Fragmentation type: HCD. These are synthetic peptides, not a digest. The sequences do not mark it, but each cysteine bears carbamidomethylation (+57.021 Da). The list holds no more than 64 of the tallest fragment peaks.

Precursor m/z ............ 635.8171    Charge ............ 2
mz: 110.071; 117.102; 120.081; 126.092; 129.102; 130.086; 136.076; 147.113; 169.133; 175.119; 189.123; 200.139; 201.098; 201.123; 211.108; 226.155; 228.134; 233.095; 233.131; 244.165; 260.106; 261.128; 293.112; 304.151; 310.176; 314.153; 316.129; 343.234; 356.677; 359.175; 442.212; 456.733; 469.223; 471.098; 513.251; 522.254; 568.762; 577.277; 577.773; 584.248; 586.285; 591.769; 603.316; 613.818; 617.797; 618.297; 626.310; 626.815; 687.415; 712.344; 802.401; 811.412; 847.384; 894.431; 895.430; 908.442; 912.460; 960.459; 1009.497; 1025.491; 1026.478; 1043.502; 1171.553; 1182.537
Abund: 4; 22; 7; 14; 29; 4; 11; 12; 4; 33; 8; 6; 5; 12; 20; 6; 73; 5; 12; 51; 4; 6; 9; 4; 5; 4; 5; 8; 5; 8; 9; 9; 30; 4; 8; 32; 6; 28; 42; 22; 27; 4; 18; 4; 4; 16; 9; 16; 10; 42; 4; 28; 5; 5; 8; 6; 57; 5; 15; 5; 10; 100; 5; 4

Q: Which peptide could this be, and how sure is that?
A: VQMTVKDYMR - confident

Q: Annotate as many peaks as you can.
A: 1043.502 is y8 | 228.134 is b2 | 912.460 is y7 | 577.773 is y9-17^2 | 712.344 is y5 | 175.119 is y1 | 522.254 is y8^2 | 469.223 is y3 | 811.412 is y6 | 577.277 is y9-18^2 | 586.285 is y9^2 | 584.248 is y4 | 211.108 is b2-17 | 626.815 is prec-18^2 | 201.123 is internal TV | 136.076 is immonium Y | 1026.478 is y8-17 | 442.212 is b4-18 | 456.733 is y7^2 | 513.251 is y8-18^2 | 359.175 is b3 | 895.430 is y7-17 | 200.139 is a2 | 1025.491 is y8-18 | 1171.553 is y9 | 233.095 is internal MT | 356.677 is y5^2 | 260.106 is internal QM